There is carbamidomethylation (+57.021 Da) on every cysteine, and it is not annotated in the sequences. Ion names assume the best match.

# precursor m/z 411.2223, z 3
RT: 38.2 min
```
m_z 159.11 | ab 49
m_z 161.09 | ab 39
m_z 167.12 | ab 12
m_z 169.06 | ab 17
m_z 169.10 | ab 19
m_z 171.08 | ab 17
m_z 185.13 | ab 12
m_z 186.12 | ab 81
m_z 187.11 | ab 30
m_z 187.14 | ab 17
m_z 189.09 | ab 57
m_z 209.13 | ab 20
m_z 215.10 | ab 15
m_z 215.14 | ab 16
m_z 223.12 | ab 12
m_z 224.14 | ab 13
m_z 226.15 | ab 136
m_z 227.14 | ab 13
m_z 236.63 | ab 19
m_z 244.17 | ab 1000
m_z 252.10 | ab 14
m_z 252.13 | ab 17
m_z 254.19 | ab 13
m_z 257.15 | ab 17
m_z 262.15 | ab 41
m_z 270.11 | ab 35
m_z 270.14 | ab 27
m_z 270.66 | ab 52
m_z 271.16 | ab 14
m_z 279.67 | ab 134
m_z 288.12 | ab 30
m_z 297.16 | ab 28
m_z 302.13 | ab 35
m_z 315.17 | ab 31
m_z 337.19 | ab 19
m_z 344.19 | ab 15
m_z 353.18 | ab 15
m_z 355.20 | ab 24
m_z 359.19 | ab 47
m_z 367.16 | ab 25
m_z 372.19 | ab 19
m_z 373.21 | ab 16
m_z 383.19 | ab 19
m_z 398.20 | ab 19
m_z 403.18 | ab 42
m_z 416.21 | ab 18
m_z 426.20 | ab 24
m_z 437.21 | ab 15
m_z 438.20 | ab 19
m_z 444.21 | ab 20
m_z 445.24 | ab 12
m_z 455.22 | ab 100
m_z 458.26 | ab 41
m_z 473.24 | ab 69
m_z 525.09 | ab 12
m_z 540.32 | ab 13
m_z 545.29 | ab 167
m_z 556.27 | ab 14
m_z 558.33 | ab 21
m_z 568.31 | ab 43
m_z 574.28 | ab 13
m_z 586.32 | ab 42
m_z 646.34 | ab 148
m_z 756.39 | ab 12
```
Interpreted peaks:
244.17	y2 +PK
359.19	y3 +D
458.26	y4 +V
545.29	y5 +S
646.34	y6 +T
186.12	b2 +GK
315.17	b3 +E
372.19	b4 +G
473.24	b5 +T
586.32	b6 +I
344.19	b7^2 +T
226.15	y2-H2O
227.14	y2-NH3
169.10	b2-NH3
297.16	b3-H2O
455.22	b5-H2O
568.31	b6-H2O
756.39	b8-H2O
558.33	a6
159.11	int. SV-CO
161.09	int. TS-CO
171.08	int. TS-H2O
187.11	int. SV
187.14	int. TI-CO
189.09	int. TS
215.10	int. VD
215.14	int. TI
270.11	int. EGT-H2O
288.12	int. EGT
302.13	int. SVD
373.21	int. GTIT
403.18	int. TSVD
416.21	int. KEGT
Possible peptides:
  GKEGTITSVDPK	very high, 99%
PTMs: none
Monoisotopic mass: 1230.6456 Da
Precursor mass error: -0.4 ppm
Matched intensity: 78%
Cleavages seen: 9 of 11
Protein match: Large ribosomal subunit protein uL24 (rplX, Q5LW47)
Protein positions: 20-31
Taxon: Ruegeria pomeroyi
Measured neutral mass: 1230.645 Da
Order taken from the database: G1-K2, P11-K12

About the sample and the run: Species listed for the study: Alteromonas macleodii and Ruegeria pomeroyi DSS-3. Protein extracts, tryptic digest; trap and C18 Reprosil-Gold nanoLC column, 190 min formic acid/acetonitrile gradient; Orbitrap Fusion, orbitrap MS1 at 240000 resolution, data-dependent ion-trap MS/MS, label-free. Experimental condition: strain: DSS-3; material: cells; medium: glucose + acetate. Enzymatic digestion was performed using trypsin. Data were collected on Orbitrap Fusion.